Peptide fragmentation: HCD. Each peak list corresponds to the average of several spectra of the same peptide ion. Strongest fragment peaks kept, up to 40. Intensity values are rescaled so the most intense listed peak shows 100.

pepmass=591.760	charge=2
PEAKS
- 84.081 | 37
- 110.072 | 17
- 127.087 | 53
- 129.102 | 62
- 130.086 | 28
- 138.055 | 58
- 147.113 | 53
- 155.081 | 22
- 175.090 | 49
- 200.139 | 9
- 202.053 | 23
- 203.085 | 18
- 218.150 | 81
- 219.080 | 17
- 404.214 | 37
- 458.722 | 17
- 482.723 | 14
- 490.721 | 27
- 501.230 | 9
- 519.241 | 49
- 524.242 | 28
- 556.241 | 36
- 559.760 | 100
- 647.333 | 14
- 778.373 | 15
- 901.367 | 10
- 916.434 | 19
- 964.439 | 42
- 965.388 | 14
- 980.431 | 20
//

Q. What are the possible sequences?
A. AM(ox)GEMKN(deam)GEAK [confident]

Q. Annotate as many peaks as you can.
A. y1 at 147.113; y2 at 218.150; y4 at 404.214; y5 at 519.241; y6 at 647.333; y7 at 778.373; y9 at 964.439; y9(2+) at 482.723; y10(2+) at 556.241; b2 at 219.080; y1-H2O at 129.102; y1-NH3 at 130.086; y2-H2O at 200.139; y5-H2O at 501.230; y10-CH4SO(2+) at 524.242; b2-CH4SO at 155.081; b9-CH4SO at 901.367; precursor-CH4SO(2+) at 559.760; immonium K-NH3 at 84.081

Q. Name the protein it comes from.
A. Pole-localizer protein TmaR (tmaR, P0A8M6), residues 99 to 109.

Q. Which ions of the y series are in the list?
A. y1, y2, y4, y5, y6, y7, y9 and y10.